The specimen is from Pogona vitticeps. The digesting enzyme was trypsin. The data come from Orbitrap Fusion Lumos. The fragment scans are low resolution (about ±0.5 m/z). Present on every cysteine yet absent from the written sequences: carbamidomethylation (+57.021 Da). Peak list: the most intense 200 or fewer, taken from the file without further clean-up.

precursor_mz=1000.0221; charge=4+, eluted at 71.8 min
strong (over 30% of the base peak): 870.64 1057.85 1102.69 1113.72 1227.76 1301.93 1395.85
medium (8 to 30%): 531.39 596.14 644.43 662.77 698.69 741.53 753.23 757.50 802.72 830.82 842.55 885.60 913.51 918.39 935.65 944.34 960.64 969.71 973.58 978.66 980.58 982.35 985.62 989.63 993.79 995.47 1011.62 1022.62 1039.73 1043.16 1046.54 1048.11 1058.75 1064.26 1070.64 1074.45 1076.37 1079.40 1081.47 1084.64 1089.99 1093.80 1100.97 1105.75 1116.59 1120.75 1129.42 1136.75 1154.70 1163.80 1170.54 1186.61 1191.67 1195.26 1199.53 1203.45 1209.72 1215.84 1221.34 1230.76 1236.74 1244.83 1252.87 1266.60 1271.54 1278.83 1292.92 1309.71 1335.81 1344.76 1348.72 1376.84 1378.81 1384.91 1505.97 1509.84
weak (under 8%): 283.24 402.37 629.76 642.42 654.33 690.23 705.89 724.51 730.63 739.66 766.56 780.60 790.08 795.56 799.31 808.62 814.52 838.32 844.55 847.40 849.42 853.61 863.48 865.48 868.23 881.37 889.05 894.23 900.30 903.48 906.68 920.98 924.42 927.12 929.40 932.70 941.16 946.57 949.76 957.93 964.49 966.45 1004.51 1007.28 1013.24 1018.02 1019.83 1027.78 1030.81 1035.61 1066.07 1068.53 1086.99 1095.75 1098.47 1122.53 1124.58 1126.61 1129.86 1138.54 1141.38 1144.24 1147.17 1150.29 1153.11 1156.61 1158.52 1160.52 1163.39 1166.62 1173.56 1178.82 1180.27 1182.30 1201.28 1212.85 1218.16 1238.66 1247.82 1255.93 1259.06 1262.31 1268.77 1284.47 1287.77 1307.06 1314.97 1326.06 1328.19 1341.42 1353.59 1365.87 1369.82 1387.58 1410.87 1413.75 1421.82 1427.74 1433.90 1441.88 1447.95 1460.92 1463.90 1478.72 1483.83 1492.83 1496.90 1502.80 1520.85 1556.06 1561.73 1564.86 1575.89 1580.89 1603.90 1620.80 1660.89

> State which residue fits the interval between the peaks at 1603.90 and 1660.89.
Gap 56.99: glycine (G), residue mass 57.02.

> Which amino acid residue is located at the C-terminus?
R, that is, arginine.

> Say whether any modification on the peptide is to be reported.
No modification to report.

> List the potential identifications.
SLLGRDVTFLKNCVGPEVEAACANPANGSVILLENLR
Probability correct: 99%

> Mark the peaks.
y3 = 402.37, y4 = 531.39, y5 = 644.43, y6 = 757.50, y7 = 870.64, y8 = 969.71, y10 = 1113.72, y11 = 1227.76, y13 = 1395.85, y13(2+) = 698.69, y14 = 1509.84, y15 = 1580.89, b6 = 642.42, b7 = 741.53, b8 = 842.55, b9 = 989.63, b10 = 1102.69, b11 = 1230.76, b12 = 1344.76, b14 = 1603.90, b14(2+) = 802.72, b15 = 1660.89, b17(2+) = 944.34, b18(2+) = 993.79, b19(2+) = 1057.85, b20(2+) = 1093.80, b21(2+) = 1129.42, b23(2+) = 1244.83, b24(2+) = 1301.93, y7-NH3 = 853.61, y10-H2O = 1095.75, y13-NH3 = 1378.81, b26-H2O(2+) = 1376.84, b29-H2O(2+) = 1505.97, b13(2+) or b21(3+) = 753.23, b10-H2O or b20-H2O(2+) = 1084.64